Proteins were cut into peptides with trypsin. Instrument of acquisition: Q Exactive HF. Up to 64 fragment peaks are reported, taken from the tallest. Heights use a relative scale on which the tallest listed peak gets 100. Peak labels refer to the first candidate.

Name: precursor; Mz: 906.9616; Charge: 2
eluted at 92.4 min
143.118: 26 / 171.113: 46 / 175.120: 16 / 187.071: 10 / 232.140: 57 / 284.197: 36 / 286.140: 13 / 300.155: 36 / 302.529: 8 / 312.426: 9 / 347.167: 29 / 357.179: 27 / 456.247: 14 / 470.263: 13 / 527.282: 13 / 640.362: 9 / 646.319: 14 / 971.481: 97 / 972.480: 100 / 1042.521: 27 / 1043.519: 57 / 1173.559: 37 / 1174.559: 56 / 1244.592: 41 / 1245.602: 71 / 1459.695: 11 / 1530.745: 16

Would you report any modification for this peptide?
Negative.

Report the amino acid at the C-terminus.
R = arginine.

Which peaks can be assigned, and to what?
a2 (143.118) | b2 (171.113) | y1 (175.120) | int AD (187.071) | y2 (232.140) | b3 (284.197) | int ADV (286.140) | int IAD (300.155) | y3 (347.167) | int ADVA (357.179) | b5 (470.263) | b7 (640.362) | y6 (646.319) | y9 (971.481) | y9 isotope (972.480) | y10 (1042.521) | y11 (1173.559) | y12 (1244.592)

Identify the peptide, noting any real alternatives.
AVIADVAMAPIDLADDGR
Match probability: 99%

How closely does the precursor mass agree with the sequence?
We calculate m/z 906.9617, so the error is -0.1 ppm.

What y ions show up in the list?
y1, y2, y3, y6, y9, y10, y11 and y12.